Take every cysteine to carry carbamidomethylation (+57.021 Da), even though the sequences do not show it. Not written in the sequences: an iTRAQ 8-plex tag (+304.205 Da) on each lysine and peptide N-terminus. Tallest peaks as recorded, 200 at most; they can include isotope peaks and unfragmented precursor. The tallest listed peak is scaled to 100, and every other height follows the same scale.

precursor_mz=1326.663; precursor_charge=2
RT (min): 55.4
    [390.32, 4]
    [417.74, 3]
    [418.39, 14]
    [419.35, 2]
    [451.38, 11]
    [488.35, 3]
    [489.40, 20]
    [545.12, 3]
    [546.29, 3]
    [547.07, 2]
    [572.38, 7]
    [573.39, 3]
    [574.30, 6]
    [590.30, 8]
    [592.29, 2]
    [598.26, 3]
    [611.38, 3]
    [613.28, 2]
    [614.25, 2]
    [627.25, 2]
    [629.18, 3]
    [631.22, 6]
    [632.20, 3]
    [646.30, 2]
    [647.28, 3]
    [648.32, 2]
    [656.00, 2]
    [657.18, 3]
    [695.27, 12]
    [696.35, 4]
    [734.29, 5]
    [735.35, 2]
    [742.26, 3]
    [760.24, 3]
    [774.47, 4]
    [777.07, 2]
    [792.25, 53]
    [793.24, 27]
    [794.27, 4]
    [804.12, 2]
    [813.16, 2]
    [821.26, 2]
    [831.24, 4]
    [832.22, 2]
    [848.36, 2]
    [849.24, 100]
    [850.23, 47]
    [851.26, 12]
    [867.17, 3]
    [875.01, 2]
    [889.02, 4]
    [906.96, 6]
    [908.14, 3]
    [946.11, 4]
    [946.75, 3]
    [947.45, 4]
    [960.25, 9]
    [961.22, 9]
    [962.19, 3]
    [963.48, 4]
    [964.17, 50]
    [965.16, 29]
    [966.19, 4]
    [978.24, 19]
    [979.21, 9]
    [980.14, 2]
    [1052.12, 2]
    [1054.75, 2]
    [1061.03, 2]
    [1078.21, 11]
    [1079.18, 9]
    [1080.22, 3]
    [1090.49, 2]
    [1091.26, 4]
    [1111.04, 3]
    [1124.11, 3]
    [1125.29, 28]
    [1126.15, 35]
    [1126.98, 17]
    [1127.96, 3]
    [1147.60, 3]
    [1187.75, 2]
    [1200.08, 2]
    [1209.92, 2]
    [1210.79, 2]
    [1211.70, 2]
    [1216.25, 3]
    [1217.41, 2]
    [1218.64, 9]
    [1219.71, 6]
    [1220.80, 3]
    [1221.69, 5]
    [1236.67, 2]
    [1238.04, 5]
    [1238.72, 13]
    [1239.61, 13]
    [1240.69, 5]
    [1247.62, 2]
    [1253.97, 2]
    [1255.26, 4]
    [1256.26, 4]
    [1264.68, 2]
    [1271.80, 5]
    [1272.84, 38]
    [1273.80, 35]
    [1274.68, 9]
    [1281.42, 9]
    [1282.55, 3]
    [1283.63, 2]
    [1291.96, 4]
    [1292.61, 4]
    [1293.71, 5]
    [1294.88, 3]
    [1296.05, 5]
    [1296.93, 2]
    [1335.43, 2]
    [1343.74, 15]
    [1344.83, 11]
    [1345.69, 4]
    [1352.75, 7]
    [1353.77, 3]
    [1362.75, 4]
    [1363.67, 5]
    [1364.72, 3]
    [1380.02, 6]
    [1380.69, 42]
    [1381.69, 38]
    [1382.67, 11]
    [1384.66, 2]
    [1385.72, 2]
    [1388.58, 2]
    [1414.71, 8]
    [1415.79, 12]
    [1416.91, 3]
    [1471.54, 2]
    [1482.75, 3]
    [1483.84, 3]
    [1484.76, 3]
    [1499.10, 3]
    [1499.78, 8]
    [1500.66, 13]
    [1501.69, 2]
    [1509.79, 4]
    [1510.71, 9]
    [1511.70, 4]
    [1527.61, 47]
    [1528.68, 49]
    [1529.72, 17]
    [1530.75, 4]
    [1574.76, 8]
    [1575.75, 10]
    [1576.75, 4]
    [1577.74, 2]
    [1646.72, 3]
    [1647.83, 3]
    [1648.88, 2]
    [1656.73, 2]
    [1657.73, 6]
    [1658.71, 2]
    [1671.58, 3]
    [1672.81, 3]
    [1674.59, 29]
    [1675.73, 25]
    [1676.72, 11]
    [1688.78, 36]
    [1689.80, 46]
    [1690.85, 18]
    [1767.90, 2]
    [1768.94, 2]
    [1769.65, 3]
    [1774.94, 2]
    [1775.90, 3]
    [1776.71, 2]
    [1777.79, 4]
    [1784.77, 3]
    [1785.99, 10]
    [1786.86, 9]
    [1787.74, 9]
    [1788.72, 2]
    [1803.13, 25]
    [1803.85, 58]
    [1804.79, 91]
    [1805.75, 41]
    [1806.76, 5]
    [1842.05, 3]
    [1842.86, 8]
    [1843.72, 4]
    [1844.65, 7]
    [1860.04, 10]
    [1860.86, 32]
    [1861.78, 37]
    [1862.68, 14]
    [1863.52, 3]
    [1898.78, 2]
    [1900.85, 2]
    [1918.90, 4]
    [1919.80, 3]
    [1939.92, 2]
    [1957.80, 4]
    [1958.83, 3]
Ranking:
1. LATGSDDNCAAFFEGPPFK	very high
Mods: only the fixed ones
Chemical formula: C105[13C]14H178N28[15N]2O36S
Matched intensity: 53%
Bonds covered: 17 of 18
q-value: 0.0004
From protein: WD repeat-containing protein 1 (Wdr1, Q5RKI0)
Residues: 162-180
Measured neutral mass: 2651.311 Da
Order taken from the database: E14-G15
Peak assignments:
y1: 451.38
y2: 598.26
y3: 695.27
y4: 792.25
y6: 978.24
y8: 1272.84
y9: 1343.74
y10: 1414.71
y11: 1574.76
y12: 1688.78
y13: 1803.85
y14: 1918.90
b1: 418.39
b2: 489.40
b3: 590.30
b4: 647.28
b5: 734.29
b7: 964.17
b9: 1238.72
b11: 1380.69
b12: 1527.61
b13: 1674.59
b15: 1860.86
b16: 1957.80
y14-H2O: 1900.85
b3-H2O: 572.38
b12-NH3: 1510.71
b13-H2O: 1656.73
b13-NH3: 1657.73
a1: 390.32
b6 or y5: 849.24
b1 13C: 419.35
b3-H2O 13C: 573.39
y3 13C: 696.35
b5 13C: 735.35
y4 13C: 793.24
b7 13C: 965.16
y6 13C: 979.21
y8 13C: 1273.80
y9 13C: 1344.83
b11 13C: 1381.69
b12-NH3 13C: 1511.70
b12 13C: 1528.68
y11 13C: 1575.75
b13-NH3 13C: 1658.71
b13 13C: 1675.73
y12 13C: 1689.80
b15 13C: 1861.78
y14 13C: 1919.80
b16 13C: 1958.83

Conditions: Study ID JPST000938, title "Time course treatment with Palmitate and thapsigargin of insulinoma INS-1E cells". Sample source (organism): Rattus rattus. The sample: material: INS-1E insulinoma cells; strain: INS-1E. Enzymatic digestion was performed using trypsin. Instrument used: LTQ Orbitrap Velos. Fragmentation used: CID. Fragments were measured at unit resolution, so match them within 0.5 m/z.